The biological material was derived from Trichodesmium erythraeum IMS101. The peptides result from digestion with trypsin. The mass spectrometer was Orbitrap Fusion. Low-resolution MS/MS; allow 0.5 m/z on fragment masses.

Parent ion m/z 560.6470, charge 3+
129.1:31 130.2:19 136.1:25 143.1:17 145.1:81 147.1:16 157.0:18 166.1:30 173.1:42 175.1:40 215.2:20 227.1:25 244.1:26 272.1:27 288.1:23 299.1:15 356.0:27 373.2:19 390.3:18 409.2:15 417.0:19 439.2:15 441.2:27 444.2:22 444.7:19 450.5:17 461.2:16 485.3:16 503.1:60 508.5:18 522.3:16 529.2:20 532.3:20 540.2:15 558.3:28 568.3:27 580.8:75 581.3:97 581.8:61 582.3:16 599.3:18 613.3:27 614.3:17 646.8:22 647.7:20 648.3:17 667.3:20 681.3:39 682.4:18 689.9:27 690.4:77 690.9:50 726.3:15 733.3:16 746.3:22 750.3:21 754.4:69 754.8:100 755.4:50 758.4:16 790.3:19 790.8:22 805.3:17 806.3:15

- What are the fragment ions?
  a2 (145.1), b2 (173.1), y1 (175.1), y3 (373.2), y9++ (532.3), y10++ (581.3), y6 (681.3), y6 M+1 (682.4), y12++ (690.4), y13++ (754.8)

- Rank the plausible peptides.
  TAESMPILRPPNVVR
Confidence in the match: 99%
Lower-ranked matches: none in contention